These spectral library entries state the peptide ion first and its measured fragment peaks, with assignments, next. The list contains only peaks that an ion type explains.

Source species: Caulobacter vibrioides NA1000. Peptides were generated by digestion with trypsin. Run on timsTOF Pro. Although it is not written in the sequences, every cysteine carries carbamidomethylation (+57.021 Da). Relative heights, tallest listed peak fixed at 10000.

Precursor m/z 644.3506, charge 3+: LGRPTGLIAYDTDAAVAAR
229.13 : 359 "y2-NH3"
235.11 : 550 "int AY"
279.10 : 369 "int YD"
288.12 : 365 "int TDA"
314.10 : 467 "int DTD-H2O"
317.19 : 966 "y3"
332.11 : 328 "int DTD"
416.26 : 2017 "y4"
470.28 : 302 "y5-NH3"
487.30 : 3209 "y5"
554.34 : 567 "a6"
558.34 : 3456 "y6"
582.33 : 1730 "b6"
667.42 : 3232 "a7"
673.36 : 4445 "y7"
687.36 : 411 "b13++"
695.42 : 10000 "b7"
756.40 : 499 "y8-H2O"
774.41 : 3966 "y8"
780.51 : 2066 "a8"
808.50 : 5021 "b8"
851.55 : 1978 "a9"
871.43 : 458 "y9-H2O"
872.42 : 450 "y9-NH3"
879.54 : 4606 "b9"
889.44 : 5166 "y9"
1034.49 : 839 "y10-H2O"
1042.60 : 730 "b10"
1052.50 : 2314 "y10"
1106.51 : 1464 "y11-NH3"
1123.53 : 1094 "y11"
1157.63 : 702 "b11"
Confidence: almost certain

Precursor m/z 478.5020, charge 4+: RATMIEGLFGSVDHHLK
260.20 : 745 "y2"
329.19 : 2654 "b3"
374.70 : 643 "y6++"
390.15 : 1071 "int DHH"
397.25 : 503 "y3"
460.23 : 3865 "b4"
534.31 : 1620 "y4"
545.32 : 2048 "a5"
573.32 : 3623 "b5"
649.35 : 1946 "y5"
702.37 : 633 "b6"
748.41 : 456 "y6"
835.44 : 475 "y7"
892.46 : 10000 "y8"
Confidence: almost certain

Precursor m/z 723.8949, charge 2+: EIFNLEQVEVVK
215.14 : 1949 "a2"
243.13 : 1776 "b2"
246.18 : 437 "y2"
262.12 : 1162 "int FN"
345.25 : 1737 "y3"
357.17 : 818 "int NLE"
372.19 : 1238 "b3-H2O"
375.20 : 869 "int IFN"
390.20 : 872 "b3"
470.26 : 335 "int LEQV"
474.29 : 3423 "y4"
476.25 : 290 "a4"
486.24 : 2023 "b4-H2O"
487.22 : 3250 "b4-NH3"
504.24 : 2229 "b4"
573.36 : 3054 "y5"
589.34 : 767 "a5"
594.32 : 544 "y10-NH3++"
599.31 : 3718 "b5-H2O"
617.33 : 1910 "b5"
683.41 : 337 "y6-H2O"
684.39 : 708 "y6-NH3"
701.42 : 4797 "y6"
728.35 : 1045 "b6-H2O"
812.45 : 1393 "y7-H2O"
830.46 : 10000 "y7"
874.43 : 445 "b7"
943.55 : 4924 "y8"
955.49 : 325 "b8-H2O"
1040.56 : 612 "y9-NH3"
1057.59 : 5767 "y9"
1201.61 : 293 "b10"
1204.66 : 5913 "y10"
1446.78 : 1079 "prec"
Confidence: almost certain